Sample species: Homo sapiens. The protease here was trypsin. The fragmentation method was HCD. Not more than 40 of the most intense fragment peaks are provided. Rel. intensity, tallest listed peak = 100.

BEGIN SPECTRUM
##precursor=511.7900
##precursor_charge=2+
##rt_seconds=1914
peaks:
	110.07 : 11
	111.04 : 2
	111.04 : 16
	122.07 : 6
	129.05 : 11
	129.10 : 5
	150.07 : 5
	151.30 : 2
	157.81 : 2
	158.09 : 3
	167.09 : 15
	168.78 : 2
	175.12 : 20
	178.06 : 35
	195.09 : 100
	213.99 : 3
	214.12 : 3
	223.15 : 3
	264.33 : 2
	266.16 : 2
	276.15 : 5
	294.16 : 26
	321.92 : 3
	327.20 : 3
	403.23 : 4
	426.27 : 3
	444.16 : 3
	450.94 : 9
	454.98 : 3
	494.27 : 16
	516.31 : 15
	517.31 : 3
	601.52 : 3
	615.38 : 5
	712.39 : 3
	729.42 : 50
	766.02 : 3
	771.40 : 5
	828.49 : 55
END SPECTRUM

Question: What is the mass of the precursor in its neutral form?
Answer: By the relation M = (m/z − 1.00728) × 2, M is 1021.565 Da.

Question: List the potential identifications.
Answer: GHVNVIVER (confident, 99%)

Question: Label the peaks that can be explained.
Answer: 110.07 imm. H, 158.09 y1-NH3, 167.09 a2, 175.12 y1, 195.09 b2, 214.12 int VN, 266.16 a3, 276.15 b3-H2O, 294.16 b3, 327.20 int NVI, 403.23 y3, 426.27 int VNVI, 516.31 y4, 615.38 y5, 729.42 y6, 828.49 y7

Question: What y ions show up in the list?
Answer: y1, y3, y4, y5, y6 and y7.

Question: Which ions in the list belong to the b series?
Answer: b2 and b3.

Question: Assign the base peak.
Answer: For m/z 195.09, the assignment is b2: the first 2 residues (GH), charge 1+.

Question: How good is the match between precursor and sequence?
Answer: The deviation from the calculated m/z of 511.7907 is -1.4 ppm.